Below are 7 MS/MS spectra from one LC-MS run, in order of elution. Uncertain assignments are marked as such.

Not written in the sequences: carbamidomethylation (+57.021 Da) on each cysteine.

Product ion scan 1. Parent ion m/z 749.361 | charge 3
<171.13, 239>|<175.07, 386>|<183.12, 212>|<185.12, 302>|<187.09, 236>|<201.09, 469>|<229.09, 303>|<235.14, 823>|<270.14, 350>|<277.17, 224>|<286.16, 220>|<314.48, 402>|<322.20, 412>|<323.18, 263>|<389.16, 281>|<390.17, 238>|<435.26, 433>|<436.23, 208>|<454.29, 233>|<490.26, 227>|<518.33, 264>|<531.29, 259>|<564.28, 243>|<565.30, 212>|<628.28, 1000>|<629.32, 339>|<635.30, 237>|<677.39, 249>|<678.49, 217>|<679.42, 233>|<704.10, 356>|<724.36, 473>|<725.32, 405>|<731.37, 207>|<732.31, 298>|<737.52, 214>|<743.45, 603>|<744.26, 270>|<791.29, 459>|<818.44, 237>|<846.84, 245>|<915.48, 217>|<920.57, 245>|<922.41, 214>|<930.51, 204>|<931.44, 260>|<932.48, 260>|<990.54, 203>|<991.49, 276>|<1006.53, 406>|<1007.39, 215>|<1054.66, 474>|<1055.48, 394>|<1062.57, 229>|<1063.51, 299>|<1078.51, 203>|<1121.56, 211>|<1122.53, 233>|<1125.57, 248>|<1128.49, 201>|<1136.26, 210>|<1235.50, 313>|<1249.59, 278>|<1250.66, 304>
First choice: HPGDFGADAQ(deam)GAMNKALELFR
Assignment confidence: low, 60%
Alternatives: HPGDFGADAQGAMN(deam)KALELFR [very low, 30%]
Too few site-determining ions to place the modification firmly.
Source protein: Myoglobin (MB, P02144)
Fragment ions (top candidate):
<171.13, 239> unknown|<175.07, 386> y1|<183.12, 212> unknown|<185.12, 302> unknown|<187.09, 236> unknown|<201.09, 469> unknown|<229.09, 303> unknown|<235.14, 823> b2|<270.14, 350> unknown|<277.17, 224> unknown|<286.16, 220> unknown|<314.48, 402> unknown|<322.20, 412> y2|<323.18, 263> unknown|<389.16, 281> b4-H2O|<390.17, 238> unknown|<435.26, 433> y3|<436.23, 208> unknown|<454.29, 233> unknown|<490.26, 227> b10-H2O++|<518.33, 264> unknown|<531.29, 259> unknown|<564.28, 243> y4|<565.30, 212> unknown|<628.28, 1000> unknown|<629.32, 339> unknown|<635.30, 237> unknown|<677.39, 249> y5|<678.49, 217> unknown|<679.42, 233> unknown|<704.10, 356> unknown|<724.36, 473> unknown|<725.32, 405> unknown|<731.37, 207> y6-NH3|<732.31, 298> unknown|<737.52, 214> unknown|<743.45, 603> precursor-H2O+++|<744.26, 270> unknown|<791.29, 459> unknown|<818.44, 237> y15++|<846.84, 245> y16++|<915.48, 217> unknown|<920.57, 245> y17++|<922.41, 214> unknown|<930.51, 204> unknown|<931.44, 260> unknown|<932.48, 260> unknown|<990.54, 203> y8|<991.49, 276> unknown|<1006.53, 406> y19++|<1007.39, 215> unknown|<1054.66, 474> unknown|<1055.48, 394> unknown|<1062.57, 229> unknown|<1063.51, 299> unknown|<1078.51, 203> unknown|<1121.56, 211> y9|<1122.53, 233> unknown|<1125.57, 248> b12|<1128.49, 201> unknown|<1136.26, 210> unknown|<1235.50, 313> unknown|<1249.59, 278> y11|<1250.66, 304> unknown

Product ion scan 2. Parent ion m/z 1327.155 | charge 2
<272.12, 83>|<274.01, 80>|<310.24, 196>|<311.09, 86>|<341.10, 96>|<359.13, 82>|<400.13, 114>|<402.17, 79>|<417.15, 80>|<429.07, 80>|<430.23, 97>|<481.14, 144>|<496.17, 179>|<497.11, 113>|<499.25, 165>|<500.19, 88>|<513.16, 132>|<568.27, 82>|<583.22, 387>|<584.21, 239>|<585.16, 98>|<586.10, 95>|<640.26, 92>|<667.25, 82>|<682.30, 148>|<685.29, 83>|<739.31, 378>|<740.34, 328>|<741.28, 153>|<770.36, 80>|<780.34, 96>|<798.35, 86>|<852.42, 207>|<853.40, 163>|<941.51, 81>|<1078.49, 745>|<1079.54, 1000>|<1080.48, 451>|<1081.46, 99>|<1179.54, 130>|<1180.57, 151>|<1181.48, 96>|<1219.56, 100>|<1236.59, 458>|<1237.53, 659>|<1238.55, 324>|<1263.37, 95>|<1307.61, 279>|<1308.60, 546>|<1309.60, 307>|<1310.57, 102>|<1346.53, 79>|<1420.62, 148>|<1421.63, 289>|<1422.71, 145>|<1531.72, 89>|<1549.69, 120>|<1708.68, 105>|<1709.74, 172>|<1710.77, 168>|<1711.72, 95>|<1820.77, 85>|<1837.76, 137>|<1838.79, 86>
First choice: VSVGDSASLQCQ(deam)LAGTPEIGVSWYK
Assignment confidence: low, 50%
Alternatives: VSVGDSASLQCQLAGTPEIGVSWYK as its M+1 isotope [very low, 30%]; something unlisted [very low, 20%]
Fragment ions (top candidate):
<272.12, 83> unknown|<274.01, 80> unknown|<310.24, 196> y2|<311.09, 86> unknown|<341.10, 96> unknown|<359.13, 82> unknown|<400.13, 114> unknown|<402.17, 79> unknown|<417.15, 80> unknown|<429.07, 80> unknown|<430.23, 97> a5|<481.14, 144> unknown|<496.17, 179> y3|<497.11, 113> unknown|<499.25, 165> unknown|<500.19, 88> unknown|<513.16, 132> unknown|<568.27, 82> unknown|<583.22, 387> y4|<584.21, 239> unknown|<585.16, 98> unknown|<586.10, 95> unknown|<640.26, 92> unknown|<667.25, 82> unknown|<682.30, 148> y5|<685.29, 83> b8-H2O|<739.31, 378> y6|<740.34, 328> unknown|<741.28, 153> unknown|<770.36, 80> unknown|<780.34, 96> unknown|<798.35, 86> b9-H2O|<852.42, 207> y7|<853.40, 163> unknown|<941.51, 81> unknown|<1078.49, 745> y9|<1079.54, 1000> unknown|<1080.48, 451> unknown|<1081.46, 99> unknown|<1179.54, 130> y10|<1180.57, 151> unknown|<1181.48, 96> unknown|<1219.56, 100> y11-NH3|<1236.59, 458> y11|<1237.53, 659> unknown|<1238.55, 324> unknown|<1263.37, 95> unknown|<1307.61, 279> y12|<1308.60, 546> unknown|<1309.60, 307> unknown|<1310.57, 102> unknown|<1346.53, 79> b13|<1420.62, 148> y13|<1421.63, 289> unknown|<1422.71, 145> unknown|<1531.72, 89> y14-H2O|<1549.69, 120> y14|<1708.68, 105> unknown|<1709.74, 172> y15|<1710.77, 168> y15 isotope|<1711.72, 95> unknown|<1820.77, 85> y16-NH3|<1837.76, 137> y16|<1838.79, 86> y16 isotope

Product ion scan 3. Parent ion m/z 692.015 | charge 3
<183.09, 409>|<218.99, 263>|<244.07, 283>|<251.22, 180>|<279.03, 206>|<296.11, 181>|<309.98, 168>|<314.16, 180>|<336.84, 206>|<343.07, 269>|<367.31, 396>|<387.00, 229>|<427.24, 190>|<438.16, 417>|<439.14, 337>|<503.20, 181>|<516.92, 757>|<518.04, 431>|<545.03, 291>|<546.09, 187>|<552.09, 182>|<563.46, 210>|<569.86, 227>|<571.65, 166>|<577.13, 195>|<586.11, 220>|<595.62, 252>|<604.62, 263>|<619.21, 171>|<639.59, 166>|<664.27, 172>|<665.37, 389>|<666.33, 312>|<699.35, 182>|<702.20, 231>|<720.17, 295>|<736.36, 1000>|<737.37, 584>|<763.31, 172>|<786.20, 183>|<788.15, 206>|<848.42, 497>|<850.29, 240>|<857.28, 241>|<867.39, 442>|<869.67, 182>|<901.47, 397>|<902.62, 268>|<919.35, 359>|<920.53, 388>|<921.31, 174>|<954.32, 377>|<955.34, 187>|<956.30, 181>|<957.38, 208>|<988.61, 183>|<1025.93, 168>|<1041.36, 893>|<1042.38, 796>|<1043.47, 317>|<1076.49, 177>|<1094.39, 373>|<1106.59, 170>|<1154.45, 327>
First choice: VTIAQGYDALSSMANIAGYK as its M+1 isotope
Assignment confidence: high, 90%
Mods: none
Source protein: NAD(P) transhydrogenase, mitochondrial (NNT, Q13423)
Order taken from the database: V1-I3, A4-D8, N15-I16, Y19-K20
Fragment ions:
<183.09, 409> b2-H2O|<218.99, 263> unknown|<244.07, 283> unknown|<251.22, 180> unknown|<279.03, 206> unknown|<296.11, 181> b3-H2O|<309.98, 168> y2|<314.16, 180> b3|<336.84, 206> unknown|<343.07, 269> unknown|<367.31, 396> y3|<387.00, 229> unknown|<427.24, 190> unknown|<438.16, 417> y4|<439.14, 337> unknown|<503.20, 181> unknown|<516.92, 757> b10++|<518.04, 431> unknown|<545.03, 291> unknown|<546.09, 187> unknown|<552.09, 182> unknown|<563.46, 210> unknown|<569.86, 227> unknown|<571.65, 166> unknown|<577.13, 195> unknown|<586.11, 220> unknown|<595.62, 252> unknown|<604.62, 263> unknown|<619.21, 171> unknown|<639.59, 166> unknown|<664.27, 172> unknown|<665.37, 389> y6|<666.33, 312> unknown|<699.35, 182> unknown|<702.20, 231> unknown|<720.17, 295> unknown|<736.36, 1000> y7|<737.37, 584> y7 isotope|<763.31, 172> unknown|<786.20, 183> unknown|<788.15, 206> unknown|<848.42, 497> b8|<850.29, 240> y8-NH3|<857.28, 241> unknown|<867.39, 442> y8|<869.67, 182> unknown|<901.47, 397> b9-H2O|<902.62, 268> b9-H2O isotope|<919.35, 359> b9|<920.53, 388> unknown|<921.31, 174> unknown|<954.32, 377> y9|<955.34, 187> y9 isotope|<956.30, 181> unknown|<957.38, 208> unknown|<988.61, 183> unknown|<1025.93, 168> unknown|<1041.36, 893> y10|<1042.38, 796> unknown|<1043.47, 317> unknown|<1076.49, 177> unknown|<1094.39, 373> unknown|<1106.59, 170> unknown|<1154.45, 327> y11

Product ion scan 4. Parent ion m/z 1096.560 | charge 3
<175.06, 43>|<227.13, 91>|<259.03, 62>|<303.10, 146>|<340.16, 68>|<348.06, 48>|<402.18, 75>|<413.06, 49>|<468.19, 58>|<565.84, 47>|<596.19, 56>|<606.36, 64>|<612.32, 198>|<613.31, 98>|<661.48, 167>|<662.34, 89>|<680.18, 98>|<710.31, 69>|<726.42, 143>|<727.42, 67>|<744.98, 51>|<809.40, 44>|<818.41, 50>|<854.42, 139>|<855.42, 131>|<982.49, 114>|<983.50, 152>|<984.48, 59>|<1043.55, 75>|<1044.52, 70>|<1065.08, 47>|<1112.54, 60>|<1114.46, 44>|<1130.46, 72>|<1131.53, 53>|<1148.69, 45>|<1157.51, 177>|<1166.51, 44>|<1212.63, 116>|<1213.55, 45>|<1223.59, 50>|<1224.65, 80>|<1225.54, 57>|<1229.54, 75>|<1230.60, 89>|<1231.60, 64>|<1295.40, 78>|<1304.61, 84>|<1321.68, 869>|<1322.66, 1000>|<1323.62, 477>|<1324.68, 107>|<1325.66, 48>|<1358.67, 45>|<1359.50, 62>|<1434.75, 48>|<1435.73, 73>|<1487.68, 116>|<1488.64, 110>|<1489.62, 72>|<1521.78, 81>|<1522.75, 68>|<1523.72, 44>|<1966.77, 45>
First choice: KLDLDNSGSLSVEEFMSLPELQQNPLVQR as its M+1 isotope
Assignment confidence: moderate, 75%
Alternatives: KLDLDN(deam)SGSLSVEEFMSLPELQQNPLVQR [very low, 10%]; something unlisted [very low, 15%]
Source protein: Calcineurin subunit B type 1 (PPP3R1, P63098)
Fragment ions (top candidate):
<175.06, 43> y1|<227.13, 91> unknown|<259.03, 62> unknown|<303.10, 146> y2|<340.16, 68> b3-NH3|<348.06, 48> unknown|<402.18, 75> y3|<413.06, 49> unknown|<468.19, 58> unknown|<565.84, 47> b11++|<596.19, 56> unknown|<606.36, 64> unknown|<612.32, 198> y5|<613.31, 98> y5 isotope|<661.48, 167> y11++|<662.34, 89> unknown|<680.18, 98> b13++|<710.31, 69> unknown|<726.42, 143> y6|<727.42, 67> y6 isotope|<744.98, 51> unknown|<809.40, 44> unknown|<818.41, 50> unknown|<854.42, 139> y7|<855.42, 131> unknown|<982.49, 114> y8|<983.50, 152> b18++|<984.48, 59> unknown|<1043.55, 75> b10|<1044.52, 70> unknown|<1065.08, 47> unknown|<1112.54, 60> b11-H2O|<1114.46, 44> unknown|<1130.46, 72> b11|<1131.53, 53> b11 isotope|<1148.69, 45> unknown|<1157.51, 177> unknown|<1166.51, 44> unknown|<1212.63, 116> b12-NH3|<1213.55, 45> unknown|<1223.59, 50> unknown|<1224.65, 80> y10|<1225.54, 57> y10 isotope|<1229.54, 75> b12|<1230.60, 89> unknown|<1231.60, 64> unknown|<1295.40, 78> unknown|<1304.61, 84> y11-NH3|<1321.68, 869> y11|<1322.66, 1000> unknown|<1323.62, 477> unknown|<1324.68, 107> unknown|<1325.66, 48> unknown|<1358.67, 45> b13|<1359.50, 62> unknown|<1434.75, 48> y12|<1435.73, 73> unknown|<1487.68, 116> b14|<1488.64, 110> b14 isotope|<1489.62, 72> unknown|<1521.78, 81> y13|<1522.75, 68> y13 isotope|<1523.72, 44> unknown|<1966.77, 45> unknown

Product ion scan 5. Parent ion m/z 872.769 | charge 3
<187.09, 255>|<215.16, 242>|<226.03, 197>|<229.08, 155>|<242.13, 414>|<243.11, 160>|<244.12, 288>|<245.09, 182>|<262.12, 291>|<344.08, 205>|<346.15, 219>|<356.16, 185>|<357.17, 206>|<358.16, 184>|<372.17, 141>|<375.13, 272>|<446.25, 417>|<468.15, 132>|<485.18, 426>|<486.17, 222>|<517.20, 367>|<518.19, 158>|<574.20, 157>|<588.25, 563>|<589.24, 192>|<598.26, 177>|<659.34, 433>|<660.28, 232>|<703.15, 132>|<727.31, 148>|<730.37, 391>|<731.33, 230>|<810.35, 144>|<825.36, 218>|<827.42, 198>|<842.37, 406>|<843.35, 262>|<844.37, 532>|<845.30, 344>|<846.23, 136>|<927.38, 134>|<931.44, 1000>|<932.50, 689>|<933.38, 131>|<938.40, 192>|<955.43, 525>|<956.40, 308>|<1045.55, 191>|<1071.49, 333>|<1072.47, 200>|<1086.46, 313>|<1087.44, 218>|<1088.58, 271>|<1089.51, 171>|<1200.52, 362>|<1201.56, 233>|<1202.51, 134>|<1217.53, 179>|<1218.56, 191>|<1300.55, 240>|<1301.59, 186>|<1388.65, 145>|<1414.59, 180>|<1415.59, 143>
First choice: LQNEIEDLMVDVER(cit)SNAAAAALDK
Assignment confidence: high, 90%
Mods: citrullination on R14
Order taken from the database: L1-Q2, V10-D11, D23-K24
Fragment ions:
<187.09, 255> unknown|<215.16, 242> unknown|<226.03, 197> unknown|<229.08, 155> unknown|<242.13, 414> b2|<243.11, 160> unknown|<244.12, 288> y2-H2O|<245.09, 182> unknown|<262.12, 291> y2|<344.08, 205> unknown|<346.15, 219> unknown|<356.16, 185> b3|<357.17, 206> y3-H2O|<358.16, 184> unknown|<372.17, 141> unknown|<375.13, 272> y3|<446.25, 417> y4|<468.15, 132> b4-NH3|<485.18, 426> b4|<486.17, 222> unknown|<517.20, 367> y5|<518.19, 158> y5 isotope|<574.20, 157> unknown|<588.25, 563> y6|<589.24, 192> y6 isotope|<598.26, 177> b5|<659.34, 433> y7|<660.28, 232> y7 isotope|<703.15, 132> unknown|<727.31, 148> b6|<730.37, 391> y8|<731.33, 230> y8 isotope|<810.35, 144> unknown|<825.36, 218> b7-NH3|<827.42, 198> y9-NH3|<842.37, 406> b7|<843.35, 262> unknown|<844.37, 532> y9|<845.30, 344> y9 isotope|<846.23, 136> unknown|<927.38, 134> unknown|<931.44, 1000> y10|<932.50, 689> y10 isotope|<933.38, 131> unknown|<938.40, 192> b8-NH3|<955.43, 525> b8|<956.40, 308> b8 isotope|<1045.55, 191> unknown|<1071.49, 333> y11-NH3|<1072.47, 200> y11-NH3 isotope|<1086.46, 313> b9|<1087.44, 218> b9 isotope|<1088.58, 271> y11|<1089.51, 171> y11 isotope|<1200.52, 362> unknown|<1201.56, 233> unknown|<1202.51, 134> unknown|<1217.53, 179> y12|<1218.56, 191> unknown|<1300.55, 240> b11|<1301.59, 186> b11 isotope|<1388.65, 145> unknown|<1414.59, 180> y14-NH3|<1415.59, 143> y14-NH3 isotope

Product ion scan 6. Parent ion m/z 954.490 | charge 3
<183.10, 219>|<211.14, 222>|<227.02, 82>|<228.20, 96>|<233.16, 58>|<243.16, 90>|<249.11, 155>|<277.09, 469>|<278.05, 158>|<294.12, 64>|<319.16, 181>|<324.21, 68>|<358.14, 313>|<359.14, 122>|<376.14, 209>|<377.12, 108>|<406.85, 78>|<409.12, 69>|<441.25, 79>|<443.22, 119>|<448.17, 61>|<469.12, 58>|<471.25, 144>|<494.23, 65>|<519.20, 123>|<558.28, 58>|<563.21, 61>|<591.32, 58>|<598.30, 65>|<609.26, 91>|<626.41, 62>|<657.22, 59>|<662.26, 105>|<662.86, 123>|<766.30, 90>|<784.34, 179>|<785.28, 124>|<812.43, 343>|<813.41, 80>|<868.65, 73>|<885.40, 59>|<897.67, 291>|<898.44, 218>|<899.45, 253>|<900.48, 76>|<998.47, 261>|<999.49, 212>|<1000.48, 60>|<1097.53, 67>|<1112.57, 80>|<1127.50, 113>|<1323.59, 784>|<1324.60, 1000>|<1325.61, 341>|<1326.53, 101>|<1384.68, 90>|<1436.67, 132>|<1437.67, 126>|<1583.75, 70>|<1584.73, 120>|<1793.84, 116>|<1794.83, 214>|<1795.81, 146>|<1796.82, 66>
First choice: FEVLNYTSIPIFLPEVTIGAHQ(deam)TDR
Assignment confidence: low, 55%
Alternatives: FEVLN(deam)YTSIPIFLPEVTIGAHQTDR [very low, 5%]; something unlisted [low, 40%]
Too few site-determining ions to place the modification firmly.
Fragment ions (top candidate):
<183.10, 219> unknown|<211.14, 222> unknown|<227.02, 82> unknown|<228.20, 96> unknown|<233.16, 58> unknown|<243.16, 90> unknown|<249.11, 155> a2|<277.09, 469> b2|<278.05, 158> unknown|<294.12, 64> unknown|<319.16, 181> unknown|<324.21, 68> unknown|<358.14, 313> b3-H2O|<359.14, 122> unknown|<376.14, 209> b3|<377.12, 108> unknown|<406.85, 78> unknown|<409.12, 69> unknown|<441.25, 79> unknown|<443.22, 119> unknown|<448.17, 61> unknown|<469.12, 58> unknown|<471.25, 144> b4-H2O|<494.23, 65> unknown|<519.20, 123> unknown|<558.28, 58> unknown|<563.21, 61> unknown|<591.32, 58> unknown|<598.30, 65> unknown|<609.26, 91> unknown|<626.41, 62> unknown|<657.22, 59> y5|<662.26, 105> unknown|<662.86, 123> y12++|<766.30, 90> b6|<784.34, 179> y14-NH3++ or y14-H2O++|<785.28, 124> y7|<812.43, 343> unknown|<813.41, 80> unknown|<868.65, 73> unknown|<885.40, 59> unknown|<897.67, 291> unknown|<898.44, 218> y8|<899.45, 253> unknown|<900.48, 76> unknown|<998.47, 261> y18++|<999.49, 212> y9|<1000.48, 60> y9 isotope|<1097.53, 67> unknown|<1112.57, 80> unknown|<1127.50, 113> unknown|<1323.59, 784> unknown|<1324.60, 1000> y12|<1325.61, 341> y12 isotope|<1326.53, 101> unknown|<1384.68, 90> unknown|<1436.67, 132> unknown|<1437.67, 126> unknown|<1583.75, 70> unknown|<1584.73, 120> y14|<1793.84, 116> unknown|<1794.83, 214> y16|<1795.81, 146> y16 isotope|<1796.82, 66> unknown

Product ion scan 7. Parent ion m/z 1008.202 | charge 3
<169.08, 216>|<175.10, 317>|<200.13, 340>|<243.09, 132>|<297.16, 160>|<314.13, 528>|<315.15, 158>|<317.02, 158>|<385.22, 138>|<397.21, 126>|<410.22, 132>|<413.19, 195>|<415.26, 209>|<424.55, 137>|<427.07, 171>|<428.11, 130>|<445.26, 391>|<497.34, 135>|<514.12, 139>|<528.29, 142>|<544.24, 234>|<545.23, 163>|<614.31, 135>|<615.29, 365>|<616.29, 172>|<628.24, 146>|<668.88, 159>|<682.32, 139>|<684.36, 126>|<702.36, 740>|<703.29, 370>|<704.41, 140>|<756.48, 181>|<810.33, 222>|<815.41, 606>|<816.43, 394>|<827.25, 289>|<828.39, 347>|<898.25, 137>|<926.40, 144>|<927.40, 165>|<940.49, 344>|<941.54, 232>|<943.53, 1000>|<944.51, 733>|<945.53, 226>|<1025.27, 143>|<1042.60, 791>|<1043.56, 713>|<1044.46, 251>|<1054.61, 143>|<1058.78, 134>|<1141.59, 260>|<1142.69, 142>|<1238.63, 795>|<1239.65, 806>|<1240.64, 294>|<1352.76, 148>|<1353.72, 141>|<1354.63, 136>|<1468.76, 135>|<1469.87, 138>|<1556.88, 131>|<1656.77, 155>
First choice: AQNVTLEAILQN(deam)ATSDNPVVQLSAVQAAR
Assignment confidence: very low, 25%
Alternatives: AQNVTLEAILQ(deam)NATSDNPVVQLSAVQAAR [very low, 25%]; AQNVTLEAILQNATSDNPVVQLSAVQAAR as its M+1 isotope [very low, 10%]; AQNVTLEAILQNATSDN(deam)PVVQLSAVQAAR [very low, 10%]; something unlisted [very low, 30%]
Fragment ions (top candidate):
<169.08, 216> unknown|<175.10, 317> y1|<200.13, 340> b2|<243.09, 132> unknown|<297.16, 160> b3-NH3|<314.13, 528> b3|<315.15, 158> unknown|<317.02, 158> unknown|<385.22, 138> a4|<397.21, 126> unknown|<410.22, 132> unknown|<413.19, 195> b4|<415.26, 209> unknown|<424.55, 137> unknown|<427.07, 171> unknown|<428.11, 130> unknown|<445.26, 391> y4|<497.34, 135> unknown|<514.12, 139> b5|<528.29, 142> unknown|<544.24, 234> y5|<545.23, 163> unknown|<614.31, 135> unknown|<615.29, 365> y6|<616.29, 172> y6 isotope|<628.24, 146> unknown|<668.88, 159> unknown|<682.32, 139> unknown|<684.36, 126> y7-H2O or b13++|<702.36, 740> y7|<703.29, 370> y7 isotope|<704.41, 140> unknown|<756.48, 181> b7|<810.33, 222> b8-NH3|<815.41, 606> y8|<816.43, 394> y8 isotope|<827.25, 289> unknown|<828.39, 347> y16++|<898.25, 137> unknown|<926.40, 144> y9-NH3|<927.40, 165> unknown|<940.49, 344> b9|<941.54, 232> unknown|<943.53, 1000> y9|<944.51, 733> y9 isotope|<945.53, 226> unknown|<1025.27, 143> unknown|<1042.60, 791> y10|<1043.56, 713> unknown|<1044.46, 251> unknown|<1054.61, 143> unknown|<1058.78, 134> unknown|<1141.59, 260> y11|<1142.69, 142> y11 isotope|<1238.63, 795> y12|<1239.65, 806> unknown|<1240.64, 294> unknown|<1352.76, 148> y13|<1353.72, 141> unknown|<1354.63, 136> unknown|<1468.76, 135> b14|<1469.87, 138> b14 isotope|<1556.88, 131> unknown|<1656.77, 155> unknown

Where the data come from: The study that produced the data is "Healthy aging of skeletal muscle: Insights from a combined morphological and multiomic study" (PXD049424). This sample is of Homo sapiens origin. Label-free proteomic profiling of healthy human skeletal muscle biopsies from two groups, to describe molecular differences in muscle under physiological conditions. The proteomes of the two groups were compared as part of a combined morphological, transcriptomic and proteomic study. Experimental condition: material: skeletal muscle biopsy; clinical group: healthy (no neuromuscular disorder); extract: whole tissue protein lysate, tryptic digest. The peptides result from digestion with trypsin. Instrument and fragmentation method: Orbitrap Fusion Lumos, HCD. Fragment masses are of low resolution, good to about 0.5 m/z.